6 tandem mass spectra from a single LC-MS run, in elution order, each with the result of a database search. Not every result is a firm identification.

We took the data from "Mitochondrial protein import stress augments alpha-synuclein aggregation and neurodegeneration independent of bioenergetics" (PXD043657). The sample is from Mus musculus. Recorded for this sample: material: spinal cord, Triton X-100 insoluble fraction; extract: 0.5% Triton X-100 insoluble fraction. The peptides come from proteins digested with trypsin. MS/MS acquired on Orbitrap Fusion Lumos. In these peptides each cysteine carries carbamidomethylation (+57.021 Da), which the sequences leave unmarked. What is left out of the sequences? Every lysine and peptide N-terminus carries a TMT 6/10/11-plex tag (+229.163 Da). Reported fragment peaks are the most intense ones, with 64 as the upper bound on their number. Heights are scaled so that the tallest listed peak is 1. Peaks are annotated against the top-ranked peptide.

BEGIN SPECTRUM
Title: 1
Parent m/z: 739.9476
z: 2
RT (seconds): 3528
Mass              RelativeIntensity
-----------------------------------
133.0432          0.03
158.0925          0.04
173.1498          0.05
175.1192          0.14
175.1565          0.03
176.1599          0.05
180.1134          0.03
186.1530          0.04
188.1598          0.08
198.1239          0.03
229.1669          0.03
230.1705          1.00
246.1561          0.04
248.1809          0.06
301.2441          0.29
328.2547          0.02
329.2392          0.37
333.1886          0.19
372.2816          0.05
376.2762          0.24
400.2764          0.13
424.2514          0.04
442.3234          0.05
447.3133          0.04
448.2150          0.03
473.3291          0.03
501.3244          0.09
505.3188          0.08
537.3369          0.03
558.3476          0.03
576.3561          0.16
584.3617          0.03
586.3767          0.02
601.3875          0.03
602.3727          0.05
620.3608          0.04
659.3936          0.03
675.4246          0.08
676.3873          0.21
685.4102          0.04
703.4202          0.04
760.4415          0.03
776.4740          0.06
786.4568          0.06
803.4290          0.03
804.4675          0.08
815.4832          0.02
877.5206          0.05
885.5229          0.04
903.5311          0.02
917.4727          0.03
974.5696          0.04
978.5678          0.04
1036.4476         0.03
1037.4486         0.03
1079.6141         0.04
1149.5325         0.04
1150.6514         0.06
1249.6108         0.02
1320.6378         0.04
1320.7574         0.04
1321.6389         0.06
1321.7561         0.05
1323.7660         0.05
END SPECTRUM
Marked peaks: [(376.2762, "y1 +K"), (505.3188, "y2 +E"), (576.3561, "y3 +A"), (675.4246, "y4 +V"), (776.4740, "y5 +T"), (877.5206, "y6 +T"), (978.5678, "y7 +T"), (1079.6141, "y8 +T"), (1150.6514, "y9 +A"), (329.2392, "b1 +V"), (400.2764, "b2 +A"), (501.3244, "b3 +T"), (602.3727, "b4 +T"), (703.4202, "b5 +T"), (804.4675, "b6 +T"), (903.5311, "b7 +V"), (974.5696, "b8 +A"), (558.3476, "y3-H2O"), (584.3617, "b4-H2O"), (685.4102, "b5-H2O"), (786.4568, "b6-H2O"), (885.5229, "b7-H2O"), (301.2441, "a1"), (372.2816, "a2"), (473.3291, "a3"), (230.1705, "tag ion")]
Matches: {"VATTTTVAEK": "99%"}
Modifications: only the fixed ones | Cleavages seen: 9 of 9 | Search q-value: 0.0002

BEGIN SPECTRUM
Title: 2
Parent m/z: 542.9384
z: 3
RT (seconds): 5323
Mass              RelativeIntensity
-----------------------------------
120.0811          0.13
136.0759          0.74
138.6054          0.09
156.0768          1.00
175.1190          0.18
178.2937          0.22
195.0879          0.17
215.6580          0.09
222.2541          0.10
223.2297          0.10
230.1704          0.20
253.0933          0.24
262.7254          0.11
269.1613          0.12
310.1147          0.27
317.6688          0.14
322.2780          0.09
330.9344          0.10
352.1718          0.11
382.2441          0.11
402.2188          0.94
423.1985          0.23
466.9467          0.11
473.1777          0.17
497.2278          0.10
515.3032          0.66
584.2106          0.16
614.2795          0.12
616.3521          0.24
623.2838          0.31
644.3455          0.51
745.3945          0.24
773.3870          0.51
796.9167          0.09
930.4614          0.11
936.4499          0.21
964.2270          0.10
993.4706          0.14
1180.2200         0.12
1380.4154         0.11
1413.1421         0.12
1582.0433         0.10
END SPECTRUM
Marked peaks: [(156.0768, "y1 +H"), (269.1613, "y2 +L"), (382.2441, "y3 +L"), (317.6688, "y5(2+) +HD"), (402.2188, "b2 +GD"), (515.3032, "b3 +L"), (644.3455, "b4 +E"), (773.3870, "b5 +E"), (936.4499, "b6 +Y"), (993.4706, "b7 +G"), (623.2838, "b9(2+) +HD"), (614.2795, "b9-H2O(2+)"), (616.3521, "a4"), (745.3945, "a5"), (195.0879, "int(GH)"), (253.0933, "int(HD)"), (310.1147, "int(GHD)"), (423.1985, "int(GHDL)"), (473.1777, "int(YGHD)"), (136.0759, "Imm-Y"), (230.1704, "tag ion")]
Matches: {"GDLEEYGHDLLH": "99%"}
Modifications: only the fixed ones | Cleavages seen: 9 of 11 | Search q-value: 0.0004

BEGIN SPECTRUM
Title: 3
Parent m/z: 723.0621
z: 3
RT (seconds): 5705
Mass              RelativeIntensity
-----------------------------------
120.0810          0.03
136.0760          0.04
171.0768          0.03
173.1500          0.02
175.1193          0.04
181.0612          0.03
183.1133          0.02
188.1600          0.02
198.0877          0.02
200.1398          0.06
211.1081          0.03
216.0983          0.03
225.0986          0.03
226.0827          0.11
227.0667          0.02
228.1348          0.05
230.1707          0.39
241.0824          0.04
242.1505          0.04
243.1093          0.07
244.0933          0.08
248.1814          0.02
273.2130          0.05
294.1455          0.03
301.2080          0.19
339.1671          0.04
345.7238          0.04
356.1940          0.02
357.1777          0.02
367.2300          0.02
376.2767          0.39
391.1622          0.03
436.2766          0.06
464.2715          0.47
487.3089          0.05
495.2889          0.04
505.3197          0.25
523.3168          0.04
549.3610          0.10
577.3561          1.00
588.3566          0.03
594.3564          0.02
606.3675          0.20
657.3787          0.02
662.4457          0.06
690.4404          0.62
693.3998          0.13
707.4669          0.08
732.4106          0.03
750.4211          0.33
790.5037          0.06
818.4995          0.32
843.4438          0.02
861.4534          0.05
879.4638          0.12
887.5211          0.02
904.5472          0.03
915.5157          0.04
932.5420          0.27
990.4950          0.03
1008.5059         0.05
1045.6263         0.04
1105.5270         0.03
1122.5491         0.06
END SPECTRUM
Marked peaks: [(376.2767, "y1 +K"), (505.3197, "y2 +E"), (606.3675, "y3 +T"), (693.3998, "y4 +S"), (750.4211, "y5 +G"), (879.4638, "y6 +E"), (1008.5059, "y7 +E"), (1122.5491, "y8 +N"), (301.2080, "b1 +A"), (464.2715, "b2 +Y"), (577.3561, "b3 +L"), (690.4404, "b4 +L"), (818.4995, "b5 +Q"), (932.5420, "b6 +N"), (1045.6263, "b7 +L"), (487.3089, "y2-H2O"), (588.3566, "y3-H2O"), (732.4106, "y5-H2O"), (861.4534, "y6-H2O"), (990.4950, "y7-H2O"), (1105.5270, "y8-NH3"), (843.4438, "y13-H2O(2+)"), (915.5157, "b6-NH3"), (273.2130, "a1"), (436.2766, "a2"), (549.3610, "a3"), (662.4457, "a4"), (790.5037, "a5"), (904.5472, "a6"), (200.1398, "int(NL-CO)"), (216.0983, "int(NE-CO)"), (226.0827, "int(NE-H2O)"), (228.1348, "int(NL)"), (242.1505, "int(LQ)"), (243.1093, "int(QN)"), (244.0933, "int(NE)"), (339.1671, "int(LNE-H2O)"), (356.1940, "int(LQN)"), (357.1777, "int(LNE)"), (136.0760, "Imm-Y"), (230.1707, "tag ion")]
Matches: {"AYLLQNLNEEGSTEK": "99%"}
Modifications: only the fixed ones | Cleavages seen: 14 of 14 | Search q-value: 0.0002

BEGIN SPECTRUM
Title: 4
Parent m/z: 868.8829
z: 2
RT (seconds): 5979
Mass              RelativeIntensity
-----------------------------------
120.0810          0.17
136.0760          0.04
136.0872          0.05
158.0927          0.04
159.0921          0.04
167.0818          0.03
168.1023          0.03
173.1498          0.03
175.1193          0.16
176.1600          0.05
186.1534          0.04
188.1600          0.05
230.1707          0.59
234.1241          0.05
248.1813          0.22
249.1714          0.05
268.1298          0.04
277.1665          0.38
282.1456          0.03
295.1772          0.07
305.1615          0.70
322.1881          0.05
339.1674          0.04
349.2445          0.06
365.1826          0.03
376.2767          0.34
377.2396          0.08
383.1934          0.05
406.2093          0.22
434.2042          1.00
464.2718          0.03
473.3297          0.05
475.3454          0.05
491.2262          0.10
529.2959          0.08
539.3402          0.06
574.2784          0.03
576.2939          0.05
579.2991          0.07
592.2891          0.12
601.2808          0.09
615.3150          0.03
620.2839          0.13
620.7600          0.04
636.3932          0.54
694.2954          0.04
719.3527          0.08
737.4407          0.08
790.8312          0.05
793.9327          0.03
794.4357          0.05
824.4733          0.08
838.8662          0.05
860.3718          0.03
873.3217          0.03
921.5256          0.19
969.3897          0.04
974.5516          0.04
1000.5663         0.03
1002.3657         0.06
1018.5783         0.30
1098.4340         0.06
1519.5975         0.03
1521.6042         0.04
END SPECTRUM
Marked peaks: [(175.1193, "y1 +R"), (322.1881, "y2 +F"), (377.2396, "b1 +F"), (464.2718, "b2 +S"), (601.2808, "b3 +D[Cation:Na]"), (158.0927, "y1-NH3"), (305.1615, "y2-NH3"), (349.2445, "a1"), (860.3718, "precursor-NH3(2+)"), (120.0810, "Imm-F"), (136.0760, "Imm-Y"), (230.1707, "tag ion")]
Matches: {"FSDEGGYTCFFR with a sodium ion in place of a proton (+21.982 Da) (unlocalised)": "35%", "something else": "65%"}

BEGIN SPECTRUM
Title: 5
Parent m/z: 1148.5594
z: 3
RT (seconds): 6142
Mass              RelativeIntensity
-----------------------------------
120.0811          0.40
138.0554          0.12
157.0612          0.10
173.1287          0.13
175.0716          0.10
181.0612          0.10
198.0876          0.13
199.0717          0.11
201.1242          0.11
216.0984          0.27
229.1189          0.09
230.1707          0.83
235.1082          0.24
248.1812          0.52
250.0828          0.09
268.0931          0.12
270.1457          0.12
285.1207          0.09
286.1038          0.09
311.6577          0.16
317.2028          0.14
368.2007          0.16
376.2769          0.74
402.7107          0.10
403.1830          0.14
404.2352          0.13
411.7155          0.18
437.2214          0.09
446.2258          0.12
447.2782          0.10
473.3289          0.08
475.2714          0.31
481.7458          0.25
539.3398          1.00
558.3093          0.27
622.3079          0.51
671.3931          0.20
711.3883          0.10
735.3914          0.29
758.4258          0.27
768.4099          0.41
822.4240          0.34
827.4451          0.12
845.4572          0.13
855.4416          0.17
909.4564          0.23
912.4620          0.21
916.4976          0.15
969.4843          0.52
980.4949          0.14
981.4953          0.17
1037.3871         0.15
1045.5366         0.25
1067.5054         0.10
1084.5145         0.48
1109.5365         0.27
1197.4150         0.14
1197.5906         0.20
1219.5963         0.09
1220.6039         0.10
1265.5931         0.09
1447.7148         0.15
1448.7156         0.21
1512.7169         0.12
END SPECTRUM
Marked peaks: [(376.2769, "y1 +K"), (539.3398, "y2 +Y"), (711.3883, "y4 +GD"), (768.4099, "y5 +G"), (855.4416, "y6 +S"), (912.4620, "y7 +G"), (969.4843, "y8 +G"), (317.2028, "b1 +S"), (404.2352, "b2 +S"), (475.2714, "b3 +A"), (622.3079, "b4 +M[Oxidation]"), (735.3914, "b5 +L"), (822.4240, "b6 +S"), (909.4564, "b7 +S"), (980.4949, "b8 +A"), (1109.5365, "b9 +E"), (558.3093, "b4-CH4SO"), (671.3931, "b5-CH4SO"), (758.4258, "b6-CH4SO"), (845.4572, "b7-CH4SO"), (916.4976, "b8-CH4SO"), (1045.5366, "b9-CH4SO"), (1219.5963, "b11-CH4SO"), (1265.5931, "b11-H2O"), (1447.7148, "b13-CH4SO"), (447.2782, "a3"), (157.0612, "int(SS-H2O)"), (173.1287, "int(LS-CO)"), (175.0716, "int(SS)"), (198.0876, "int(SQ-H2O)"), (201.1242, "int(LS)"), (216.0984, "int(SQ)"), (229.1189, "int(LD)"), (235.1082, "int(FS)"), (403.1830, "int(SSLD)"), (120.0811, "Imm-F"), (230.1707, "tag ion"), (981.4953, "b8+i"), (1220.6039, "b11-CH4SO+i"), (1448.7156, "b13-CH4SO+i")]
Matches: {"SSAM[Oxidation]LSSAESSLDFSQSSSLLNGGSGGDYK": "99%"}
Modifications: oxidation on M4 | Cleavages seen: 16 of 29 | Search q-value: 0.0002

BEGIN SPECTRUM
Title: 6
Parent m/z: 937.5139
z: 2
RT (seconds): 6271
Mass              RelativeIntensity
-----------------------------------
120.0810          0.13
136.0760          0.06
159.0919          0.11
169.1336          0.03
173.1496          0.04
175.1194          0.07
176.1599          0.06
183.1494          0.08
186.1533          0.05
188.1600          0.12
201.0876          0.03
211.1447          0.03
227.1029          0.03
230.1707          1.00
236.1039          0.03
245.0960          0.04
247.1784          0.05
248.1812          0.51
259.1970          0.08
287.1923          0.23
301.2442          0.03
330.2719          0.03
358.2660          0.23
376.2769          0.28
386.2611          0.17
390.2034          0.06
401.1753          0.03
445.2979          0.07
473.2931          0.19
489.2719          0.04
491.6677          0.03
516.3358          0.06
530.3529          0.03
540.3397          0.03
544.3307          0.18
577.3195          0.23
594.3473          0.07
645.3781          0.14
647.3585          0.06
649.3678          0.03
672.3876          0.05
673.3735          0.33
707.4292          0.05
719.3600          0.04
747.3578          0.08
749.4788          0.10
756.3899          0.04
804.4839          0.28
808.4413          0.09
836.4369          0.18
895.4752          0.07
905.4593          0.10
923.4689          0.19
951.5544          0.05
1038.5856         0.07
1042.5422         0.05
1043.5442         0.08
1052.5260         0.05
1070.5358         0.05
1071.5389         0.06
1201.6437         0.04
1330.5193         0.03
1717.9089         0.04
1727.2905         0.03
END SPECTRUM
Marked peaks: [(376.2769, "y1 +K"), (594.3473, "y2 +W[Dioxidation]"), (707.4292, "y3 +L"), (804.4839, "y4 +P"), (951.5544, "y5 +F"), (1038.5856, "y6 +S"), (1201.6437, "y7 +Y"), (287.1923, "b1 +G"), (386.2611, "b2 +V"), (473.2931, "b3 +S"), (544.3307, "b4 +A"), (673.3735, "b5 +E"), (836.4369, "b6 +Y"), (923.4689, "b7 +S"), (1070.5358, "b8 +F"), (577.3195, "y2-NH3"), (905.4593, "b7-H2O"), (1052.5260, "b8-H2O"), (259.1970, "a1"), (358.2660, "a2"), (445.2979, "a3"), (516.3358, "a4"), (645.3781, "a5"), (808.4413, "a6"), (895.4752, "a7"), (1042.5422, "a8"), (183.1494, "int(PL-CO)"), (201.0876, "int(AE)"), (211.1447, "int(PL)"), (120.0810, "Imm-F"), (136.0760, "Imm-Y"), (159.0919, "Imm-W"), (230.1707, "tag ion"), (1071.5389, "b8+i")]
Matches: {"GVSAEYSFPLW[Dioxidation]K": "90%"}
Modifications: dioxidation on W11 | Cleavages seen: 11 of 11 | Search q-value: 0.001